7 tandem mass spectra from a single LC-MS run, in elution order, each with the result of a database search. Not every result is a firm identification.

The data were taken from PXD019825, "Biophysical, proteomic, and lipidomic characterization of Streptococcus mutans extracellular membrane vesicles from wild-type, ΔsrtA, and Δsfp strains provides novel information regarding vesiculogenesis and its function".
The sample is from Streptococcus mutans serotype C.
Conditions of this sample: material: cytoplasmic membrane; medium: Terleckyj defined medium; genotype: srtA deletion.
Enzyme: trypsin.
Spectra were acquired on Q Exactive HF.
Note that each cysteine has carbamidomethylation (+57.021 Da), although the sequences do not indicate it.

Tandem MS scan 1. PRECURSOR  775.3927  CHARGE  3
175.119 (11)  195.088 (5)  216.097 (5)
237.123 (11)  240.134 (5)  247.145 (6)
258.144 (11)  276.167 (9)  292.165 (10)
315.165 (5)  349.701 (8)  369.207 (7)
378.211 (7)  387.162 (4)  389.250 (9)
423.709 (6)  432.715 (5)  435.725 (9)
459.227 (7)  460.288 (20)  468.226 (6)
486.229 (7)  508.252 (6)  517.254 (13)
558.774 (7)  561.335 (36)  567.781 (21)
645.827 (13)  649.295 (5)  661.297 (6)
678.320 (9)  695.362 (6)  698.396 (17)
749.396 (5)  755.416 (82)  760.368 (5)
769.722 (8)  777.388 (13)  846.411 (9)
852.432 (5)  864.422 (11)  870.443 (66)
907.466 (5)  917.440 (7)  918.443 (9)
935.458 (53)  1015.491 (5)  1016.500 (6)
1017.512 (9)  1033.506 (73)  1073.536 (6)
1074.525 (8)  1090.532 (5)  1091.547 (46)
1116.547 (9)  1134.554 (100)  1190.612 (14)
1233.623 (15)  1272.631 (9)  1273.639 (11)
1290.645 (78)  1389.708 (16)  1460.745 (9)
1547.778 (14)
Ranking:
  AVLEGM(ox)NGKPVVVRTMDIGGDK with a sodium ion in place of a proton (+21.982 Da); the site is not settled (confidence 35%)
Labelled peaks: 558.774 is b11-H2O++ | 567.781 is b11++ | 769.722 is prec-NH3+++ | 852.432 is b16-NH3++ | 1073.536 is y10-H2O+ | 1074.525 is y10-NH3+ | 1091.547 is y10+ | 1116.547 is b11-H2O+ | 1134.554 is b11+ | 1190.612 is y11+ | 1233.623 is b12+

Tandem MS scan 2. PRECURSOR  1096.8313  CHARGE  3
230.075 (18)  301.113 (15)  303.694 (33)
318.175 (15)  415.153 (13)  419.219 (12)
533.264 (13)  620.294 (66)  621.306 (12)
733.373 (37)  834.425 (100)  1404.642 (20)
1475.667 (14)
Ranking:
  NDANSTTQSQTSITTDFADGGNNITLSNTNGK as its M+1 isotope (confidence 55%)
  NDANSTTQSQTSITTDFADGGN(deam)NITLSNTNGK (confidence 10%)
  NDANSTTQSQ(deam)TSITTDFADGGNNITLSNTNGK (confidence 5%)
  NDANSTTQ(deam)SQTSITTDFADGGNNITLSNTNGK (confidence 5%)
Labelled peaks for the leading candidate: 230.075 is b2+ | 301.113 is b3+ | 318.175 is y3+ | 415.153 is b4+ | 419.219 is y4+ | 533.264 is y5+ | 620.294 is y6+ | 733.373 is y7+ | 834.425 is y8+

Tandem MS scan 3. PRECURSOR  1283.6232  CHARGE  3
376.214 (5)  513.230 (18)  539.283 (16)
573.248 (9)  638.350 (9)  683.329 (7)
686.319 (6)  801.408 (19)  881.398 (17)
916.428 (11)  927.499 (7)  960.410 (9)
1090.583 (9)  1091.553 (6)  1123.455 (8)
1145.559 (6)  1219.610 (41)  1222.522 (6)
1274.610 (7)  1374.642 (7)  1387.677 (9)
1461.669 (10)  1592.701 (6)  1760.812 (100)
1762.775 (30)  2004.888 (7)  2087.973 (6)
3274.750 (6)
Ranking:
  LSENEIKIYEPASGAELGSVPAMSTEEVDYVYASAK as its M+1 isotope (confidence 90%)
Chemical formula: C169H263N39O61S; Bond coverage: 15 of 35; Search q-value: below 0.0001; Order not fixed by the main ion series: L1-E5, K7-I8, P11-A12, S13-V20, P21-A22, T25-V28, A33-K36
Labelled peaks: 376.214 is y4+ | 513.230 is PASGAE internal | 539.283 is y5+ | 573.248 is b5+ | 638.350 is y6+ | 686.319 is b6+ | 801.408 is y7+ | 916.428 is y8+ | 927.499 is b8+ | 1090.583 is b9+ | 1219.610 is b10+ | 1374.642 is y12+ | 1387.677 is b12+ | 1461.669 is y13+ | 1592.701 is y14+ | 1760.812 is y16+

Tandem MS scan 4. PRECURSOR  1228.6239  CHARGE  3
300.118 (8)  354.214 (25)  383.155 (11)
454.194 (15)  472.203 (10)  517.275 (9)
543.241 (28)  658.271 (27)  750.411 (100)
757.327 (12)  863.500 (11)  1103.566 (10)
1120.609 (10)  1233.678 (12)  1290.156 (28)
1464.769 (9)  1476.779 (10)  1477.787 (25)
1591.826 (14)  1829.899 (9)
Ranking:
  DPSTAADVFSLPHDQLGQLVDSGVIQEIPQKYSK as its M+1 isotope (confidence 90%)
Chemical formula: C163H256N42O55; Bond coverage: 12 of 33; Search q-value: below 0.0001; Order not fixed by the main ion series: D1-S3, T4-A5, F9-L11, P12-V20, S22-V24, Q26-E27, P29-K34
Labelled peaks: 300.118 is b3+ | 354.214 is PQK internal | 383.155 is b4-H2O+ | 454.194 is b5-H2O+ | 472.203 is b5+ | 517.275 is PQKY internal | 543.241 is b6+ | 658.271 is b7+ | 750.411 is y6+ | 757.327 is b8+ | 863.500 is y7+ | 1103.566 is y9-NH3+ | 1120.609 is y9+ | 1233.678 is y10+ | 1290.156 is y23++ | 1476.779 is y13+ | 1477.787 is y13+ 13C | 1591.826 is y14+

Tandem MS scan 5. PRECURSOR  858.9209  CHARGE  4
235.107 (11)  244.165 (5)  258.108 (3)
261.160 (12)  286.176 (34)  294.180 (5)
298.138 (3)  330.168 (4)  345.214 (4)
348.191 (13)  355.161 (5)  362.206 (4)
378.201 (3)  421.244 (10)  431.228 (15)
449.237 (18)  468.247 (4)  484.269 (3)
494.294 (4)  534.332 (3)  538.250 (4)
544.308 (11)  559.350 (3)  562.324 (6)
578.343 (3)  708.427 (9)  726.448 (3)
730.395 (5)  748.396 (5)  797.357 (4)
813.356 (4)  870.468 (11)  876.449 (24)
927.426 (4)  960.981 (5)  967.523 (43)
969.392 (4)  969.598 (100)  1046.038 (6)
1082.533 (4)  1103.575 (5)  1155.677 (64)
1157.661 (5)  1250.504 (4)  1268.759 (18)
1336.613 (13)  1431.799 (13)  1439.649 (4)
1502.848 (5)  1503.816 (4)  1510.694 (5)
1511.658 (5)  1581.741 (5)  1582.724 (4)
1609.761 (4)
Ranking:
  SIEEPQELAIDSLDVTQNITEETPQIEDFK as its M+1 isotope (confidence 55%)
Labelled peaks: 294.180 is y2+ | 330.168 is b3+ | 538.250 is y4+ | 813.356 is b7+ | 876.449 is y7+ | 1336.613 is y11+

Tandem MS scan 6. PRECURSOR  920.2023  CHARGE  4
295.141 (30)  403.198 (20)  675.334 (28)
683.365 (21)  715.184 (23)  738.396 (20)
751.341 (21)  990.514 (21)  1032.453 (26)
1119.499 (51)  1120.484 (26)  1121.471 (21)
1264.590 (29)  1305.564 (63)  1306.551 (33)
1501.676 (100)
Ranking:
  SATNFEITVSNVPNTISGIMVPVWSDQNGQDDIK as its M+1 isotope (confidence 20%)
  SATNFELTVSNVPNTISGIMVPVWSDQNGQDDIK as its M+1 isotope (confidence 20%)
  SATN(deam)FEITVSNVPNTISGIMVPVWSDQNGQDDIK (confidence 10%)
  SATNFEITVSN(deam)VPNTISGIMVPVWSDQNGQDDIK (confidence 10%)
Labelled peaks for the leading candidate: 675.334 is y6+ | 751.341 is y13++ | 1032.453 is y9+ | 1119.499 is y10+ | 1305.564 is y11+ | 1501.676 is y13+

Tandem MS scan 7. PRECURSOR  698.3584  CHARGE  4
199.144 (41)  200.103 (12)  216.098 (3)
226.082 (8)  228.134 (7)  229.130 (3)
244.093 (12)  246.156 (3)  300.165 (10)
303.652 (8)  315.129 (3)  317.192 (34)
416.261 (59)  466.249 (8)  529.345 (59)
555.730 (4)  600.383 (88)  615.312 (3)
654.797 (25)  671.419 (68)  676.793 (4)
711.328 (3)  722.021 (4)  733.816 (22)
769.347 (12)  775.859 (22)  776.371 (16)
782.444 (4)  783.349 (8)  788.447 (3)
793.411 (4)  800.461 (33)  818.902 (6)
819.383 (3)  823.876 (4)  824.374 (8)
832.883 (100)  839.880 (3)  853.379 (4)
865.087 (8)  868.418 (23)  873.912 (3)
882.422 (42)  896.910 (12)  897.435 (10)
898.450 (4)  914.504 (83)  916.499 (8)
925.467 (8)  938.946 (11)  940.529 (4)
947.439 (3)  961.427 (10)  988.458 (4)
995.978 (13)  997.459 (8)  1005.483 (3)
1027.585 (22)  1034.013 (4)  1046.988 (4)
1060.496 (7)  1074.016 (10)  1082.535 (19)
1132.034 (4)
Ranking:
  VVAQQTPGFVGADLENVLNEAALVAAR and a calcium ion in place of two protons (+37.947 Da), position not fixed by the fragments (confidence 90%)
Labelled peaks: 199.144 is b2+ | 200.103 is AQ internal | 216.098 is EN-CO internal | 226.082 is EN-H2O internal | 228.134 is LN internal | 229.130 is y2-NH3+ | 244.093 is EN internal | 246.156 is y2+ | 300.165 is y3-NH3+ | 315.129 is NEA internal | 317.192 is y3+ | 416.261 is y4+ | 529.345 is y5+ | 600.383 is y6+ | 671.419 is y7+ | 782.444 is y8-H2O+ | 800.461 is y8+ | 873.912 is y17-NH3++ | 914.504 is y9+ | 1027.585 is y10+ | 1034.013 is y20++ | 1074.016 is y21-NH3++ | 1082.535 is y21++